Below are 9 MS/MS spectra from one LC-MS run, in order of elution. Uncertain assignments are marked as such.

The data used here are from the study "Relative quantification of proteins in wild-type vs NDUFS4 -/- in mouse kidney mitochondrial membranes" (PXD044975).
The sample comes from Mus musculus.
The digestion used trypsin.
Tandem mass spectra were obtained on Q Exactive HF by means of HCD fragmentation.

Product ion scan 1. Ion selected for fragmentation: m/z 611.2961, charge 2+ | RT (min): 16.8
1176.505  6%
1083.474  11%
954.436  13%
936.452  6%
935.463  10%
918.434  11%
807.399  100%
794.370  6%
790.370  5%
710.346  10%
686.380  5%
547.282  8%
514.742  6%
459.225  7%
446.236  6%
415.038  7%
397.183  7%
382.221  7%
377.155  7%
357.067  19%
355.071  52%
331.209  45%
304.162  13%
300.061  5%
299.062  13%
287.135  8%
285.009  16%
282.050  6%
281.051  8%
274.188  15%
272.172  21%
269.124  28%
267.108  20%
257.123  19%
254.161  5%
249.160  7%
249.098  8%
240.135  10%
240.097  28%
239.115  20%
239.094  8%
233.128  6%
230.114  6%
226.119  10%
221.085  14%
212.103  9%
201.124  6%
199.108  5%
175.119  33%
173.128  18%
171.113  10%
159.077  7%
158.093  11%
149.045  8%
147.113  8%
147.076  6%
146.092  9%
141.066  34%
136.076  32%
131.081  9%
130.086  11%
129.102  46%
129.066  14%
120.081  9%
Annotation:
y1 +R: 175.12
y2 +V: 274.19
y3 +G: 331.21
y4 +D: 446.24
y5 +T: 547.28
y6 +Y: 710.35
y7 +P: 807.40
y8 +Q: 935.46
b2 +GT: 159.08
b3 +Q: 287.14
y1-NH3: 158.09
y7-NH3: 790.37
y8-NH3: 918.43
y8-H2O²⁺: 459.23
b2-H2O: 141.07
b3-H2O: 269.12
b4-H2O: 397.18
a2: 131.08
int. TQ-H2O: 212.10
int. QP: 226.12
int. TQ: 230.11
int. QQ: 257.12
imm. Y: 136.08
Top candidate: GTQQPYTDGVR (very high)
Mods: none
Elemental formula: C51H80N16O19
Calculated monoisotopic mass: 1220.5786 Da
Intensity explained: 46%
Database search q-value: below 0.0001
Protein's organism: Mus musculus

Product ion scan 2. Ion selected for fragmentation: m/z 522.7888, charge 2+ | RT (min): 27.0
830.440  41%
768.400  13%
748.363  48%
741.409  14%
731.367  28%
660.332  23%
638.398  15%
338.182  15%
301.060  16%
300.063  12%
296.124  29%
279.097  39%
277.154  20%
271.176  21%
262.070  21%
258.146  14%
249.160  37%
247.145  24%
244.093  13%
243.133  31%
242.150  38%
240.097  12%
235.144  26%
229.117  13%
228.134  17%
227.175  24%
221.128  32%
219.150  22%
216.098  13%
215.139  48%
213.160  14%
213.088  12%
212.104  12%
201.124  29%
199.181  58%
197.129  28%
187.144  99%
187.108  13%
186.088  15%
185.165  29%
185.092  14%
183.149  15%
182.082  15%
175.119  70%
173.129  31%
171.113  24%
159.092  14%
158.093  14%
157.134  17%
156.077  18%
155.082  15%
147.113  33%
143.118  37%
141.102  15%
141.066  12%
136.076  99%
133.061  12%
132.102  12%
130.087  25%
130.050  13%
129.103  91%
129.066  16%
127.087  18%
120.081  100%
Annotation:
y1 +R: 175.12
y6: 660.33
y7 +A: 731.37
y8 +V: 830.44
b2 +TI: 215.14
y1-NH3: 158.09
b2-H2O: 197.13
a2: 187.14
Top candidate: TIVAAVEEGR (moderate)

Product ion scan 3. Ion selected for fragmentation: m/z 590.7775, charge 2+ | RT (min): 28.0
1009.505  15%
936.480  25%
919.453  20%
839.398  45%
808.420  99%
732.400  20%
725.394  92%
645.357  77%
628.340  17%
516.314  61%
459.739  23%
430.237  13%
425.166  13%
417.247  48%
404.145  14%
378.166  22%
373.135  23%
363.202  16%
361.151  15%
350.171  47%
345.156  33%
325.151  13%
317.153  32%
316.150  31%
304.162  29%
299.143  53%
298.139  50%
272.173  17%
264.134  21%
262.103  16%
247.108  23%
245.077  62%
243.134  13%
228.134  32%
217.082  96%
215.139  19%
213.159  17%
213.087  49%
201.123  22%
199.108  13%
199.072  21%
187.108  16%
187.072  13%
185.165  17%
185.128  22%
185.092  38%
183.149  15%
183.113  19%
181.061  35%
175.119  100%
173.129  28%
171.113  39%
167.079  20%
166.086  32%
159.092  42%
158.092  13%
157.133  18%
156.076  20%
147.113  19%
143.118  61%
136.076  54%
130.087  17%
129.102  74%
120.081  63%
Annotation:
y1 +R: 175.12
y2 +E: 304.16
y3 +I: 417.25
y4 +V: 516.31
y5 +E: 645.36
y6 +Y: 808.42
y7 +Q: 936.48
b2 +DE: 245.08
b3 +Q: 373.14
y1-NH3: 158.09
y7-NH3: 919.45
y7-H2O²⁺: 459.74
a2: 217.08
imm. Y: 136.08
Top candidate: DEQYEVIER (very high)
Mods: none
Elemental formula: C50H77N13O20
Calculated monoisotopic mass: 1179.5408 Da
Intensity explained: 34%
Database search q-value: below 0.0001
Protein's organism: Mus musculus

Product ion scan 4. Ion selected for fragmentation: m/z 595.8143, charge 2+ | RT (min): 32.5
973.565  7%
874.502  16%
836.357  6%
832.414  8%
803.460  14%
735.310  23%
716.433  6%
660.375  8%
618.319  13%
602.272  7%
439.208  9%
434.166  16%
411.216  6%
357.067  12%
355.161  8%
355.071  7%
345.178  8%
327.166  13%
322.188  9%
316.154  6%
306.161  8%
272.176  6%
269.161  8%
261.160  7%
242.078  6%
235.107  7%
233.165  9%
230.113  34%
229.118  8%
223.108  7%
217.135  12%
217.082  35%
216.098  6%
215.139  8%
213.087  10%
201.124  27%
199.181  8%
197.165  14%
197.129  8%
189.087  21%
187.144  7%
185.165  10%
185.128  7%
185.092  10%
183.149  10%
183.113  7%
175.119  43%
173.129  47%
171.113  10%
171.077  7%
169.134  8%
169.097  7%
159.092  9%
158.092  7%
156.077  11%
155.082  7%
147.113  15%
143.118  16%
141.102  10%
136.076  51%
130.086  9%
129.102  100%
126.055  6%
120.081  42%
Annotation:
y3 +HYD: 434.17
y6 +PGF: 735.31
y7 +T: 836.36
imm. F: 120.08
imm. Y: 136.08
Top candidate: KLLTPGFHYD (low)

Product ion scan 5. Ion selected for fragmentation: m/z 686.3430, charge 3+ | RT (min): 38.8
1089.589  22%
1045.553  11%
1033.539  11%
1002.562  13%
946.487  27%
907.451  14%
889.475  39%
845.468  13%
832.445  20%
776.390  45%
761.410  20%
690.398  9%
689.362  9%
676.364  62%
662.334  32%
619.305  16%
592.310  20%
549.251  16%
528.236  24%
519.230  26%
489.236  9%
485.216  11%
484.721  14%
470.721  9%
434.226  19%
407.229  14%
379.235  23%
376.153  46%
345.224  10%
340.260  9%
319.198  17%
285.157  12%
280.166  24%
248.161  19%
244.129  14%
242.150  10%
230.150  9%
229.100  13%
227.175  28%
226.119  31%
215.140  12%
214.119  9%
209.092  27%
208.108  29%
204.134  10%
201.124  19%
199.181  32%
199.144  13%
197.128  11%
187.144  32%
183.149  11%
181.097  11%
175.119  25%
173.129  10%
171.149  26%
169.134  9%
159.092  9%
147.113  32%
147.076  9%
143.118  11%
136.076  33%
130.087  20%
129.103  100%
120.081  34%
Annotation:
y1 +R: 175.12
y3 +AV: 345.22
y6 +NTE: 689.36
y7 +S: 776.39
y8 +I: 889.48
y9 +I: 1002.56
y10 +S: 1089.59
y16²⁺: 907.45
b2 +DK: 244.13
b8²⁺: 484.72
b9²⁺ +S: 528.24
b2-H2O: 226.12
b9-H2O²⁺: 519.23
Top candidate: DKEEESLHSIISNTEAVR (high)
Mods: none
Elemental formula: C85H141N25O34
Calculated monoisotopic mass: 2056.0073 Da
Intensity explained: 22%
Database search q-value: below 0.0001
Protein's organism: Mus musculus

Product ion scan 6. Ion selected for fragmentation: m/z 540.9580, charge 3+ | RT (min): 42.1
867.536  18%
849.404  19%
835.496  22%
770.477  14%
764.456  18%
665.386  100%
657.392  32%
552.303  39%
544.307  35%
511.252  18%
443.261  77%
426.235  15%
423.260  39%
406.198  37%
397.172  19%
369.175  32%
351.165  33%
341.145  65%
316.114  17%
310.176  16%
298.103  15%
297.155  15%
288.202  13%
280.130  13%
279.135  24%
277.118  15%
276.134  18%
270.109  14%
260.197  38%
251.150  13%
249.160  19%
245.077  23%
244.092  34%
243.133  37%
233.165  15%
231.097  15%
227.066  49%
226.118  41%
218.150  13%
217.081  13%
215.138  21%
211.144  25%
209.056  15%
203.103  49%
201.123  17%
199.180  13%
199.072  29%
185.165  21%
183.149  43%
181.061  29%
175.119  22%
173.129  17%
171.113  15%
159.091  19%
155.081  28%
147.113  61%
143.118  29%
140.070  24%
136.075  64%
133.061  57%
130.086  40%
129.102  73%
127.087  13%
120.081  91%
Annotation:
y1 +K: 147.11
y2 +A: 218.15
y4 +PQ: 443.26
y5 +T: 544.31
y6 +I: 657.39
y7 +L: 770.48
y8 +P: 867.54
b2 +DQ: 244.09
b3 +P: 341.15
y1-H2O: 129.10
y1-NH3: 130.09
y2-NH3: 201.12
y4-NH3: 426.24
b2-NH3: 227.07
int. PGA: 226.12
int. PQA: 297.16
int. PGADLG: 511.25
Top candidate: DQPGADLGPLITPQAK (very high)
Mods: none
Elemental formula: C71H117N19O24
Calculated monoisotopic mass: 1619.8519 Da
Intensity explained: 32%
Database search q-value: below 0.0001
Protein's organism: Mus musculus

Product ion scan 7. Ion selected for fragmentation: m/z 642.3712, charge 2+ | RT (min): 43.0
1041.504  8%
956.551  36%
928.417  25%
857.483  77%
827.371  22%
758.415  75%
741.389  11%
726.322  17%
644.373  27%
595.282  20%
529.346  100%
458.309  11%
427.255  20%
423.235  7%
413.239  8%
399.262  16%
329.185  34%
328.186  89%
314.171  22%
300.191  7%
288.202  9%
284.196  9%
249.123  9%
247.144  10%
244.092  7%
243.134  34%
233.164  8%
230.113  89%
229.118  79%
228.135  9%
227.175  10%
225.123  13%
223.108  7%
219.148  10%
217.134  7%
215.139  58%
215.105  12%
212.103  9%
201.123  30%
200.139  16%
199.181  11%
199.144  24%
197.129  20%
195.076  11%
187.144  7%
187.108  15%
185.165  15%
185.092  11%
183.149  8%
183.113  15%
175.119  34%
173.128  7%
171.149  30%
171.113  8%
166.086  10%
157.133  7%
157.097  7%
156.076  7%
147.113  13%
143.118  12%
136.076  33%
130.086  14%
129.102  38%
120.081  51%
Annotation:
y1 +R: 175.12
y2 +L: 288.20
y4 +GI: 458.31
y5 +A: 529.35
y6 +N[+0.9840]: 644.37
y7 +N: 758.42
y8 +V: 857.48
y9 +V: 956.55
b2 +ID: 229.12
b3 +V: 328.19
b4 +V: 427.26
y7-NH3: 741.39
a2: 201.12
a3: 300.19
a4: 399.26
int. GI-CO: 143.12
int. GI: 171.11
int. VV-CO: 171.15
int. VV: 199.14
int. IL-CO: 199.18
int. IL: 227.18
int. N[+0.9840]AG: 244.09
int. GIL: 284.20
int. DVV: 314.17
int. DVVV: 413.24
Top candidate: IDVVVNN[+0.9840]AGILR (very high)
Mods: deamidation on N7
Elemental formula: C56H98N16O18
Calculated monoisotopic mass: 1282.7245 Da
Intensity explained: 52%
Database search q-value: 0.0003
Protein's organism: Mus musculus

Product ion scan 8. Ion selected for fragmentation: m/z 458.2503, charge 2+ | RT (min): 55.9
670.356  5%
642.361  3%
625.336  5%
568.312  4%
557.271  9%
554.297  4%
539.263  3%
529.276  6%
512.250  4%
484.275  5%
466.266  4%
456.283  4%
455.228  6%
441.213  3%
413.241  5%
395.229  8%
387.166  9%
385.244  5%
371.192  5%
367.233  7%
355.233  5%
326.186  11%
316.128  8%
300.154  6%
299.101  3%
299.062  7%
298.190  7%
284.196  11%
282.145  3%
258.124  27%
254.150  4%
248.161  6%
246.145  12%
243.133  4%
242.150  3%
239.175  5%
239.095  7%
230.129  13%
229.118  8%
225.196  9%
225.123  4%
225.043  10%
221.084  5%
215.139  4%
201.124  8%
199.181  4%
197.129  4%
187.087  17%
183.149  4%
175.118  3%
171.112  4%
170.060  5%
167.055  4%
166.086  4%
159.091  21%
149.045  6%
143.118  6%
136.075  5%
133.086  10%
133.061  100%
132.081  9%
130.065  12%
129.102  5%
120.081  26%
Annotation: no ion series assigned
Top candidate: not identified

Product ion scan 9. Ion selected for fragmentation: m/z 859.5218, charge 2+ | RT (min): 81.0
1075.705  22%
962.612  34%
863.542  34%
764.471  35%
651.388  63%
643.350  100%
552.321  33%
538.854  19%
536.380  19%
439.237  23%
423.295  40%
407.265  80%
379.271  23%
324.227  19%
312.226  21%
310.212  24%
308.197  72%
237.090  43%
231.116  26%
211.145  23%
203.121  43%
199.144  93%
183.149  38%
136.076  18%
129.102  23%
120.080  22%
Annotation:
y2 +MS: 237.09
y6: 643.35
b2 +VV: 199.14
b3 +L: 312.23
b8: 863.54
b9 +V: 962.61
b10 +L: 1075.71
int. LPP: 308.20
int. VLP: 310.21
int. PIL: 324.23
int. VLPP: 407.27
int. PILV: 423.30
int. LPMP: 439.24
int. PILVL: 536.38
int. PMPIL: 552.32
int. PMPILV: 651.39
Top candidate: VVLPMPILVLPPIVMS (high)
Mods: none
Elemental formula: C83H144N16O18S2
Calculated monoisotopic mass: 1717.0286 Da
Intensity explained: 73%
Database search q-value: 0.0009
Protein's organism: Mus musculus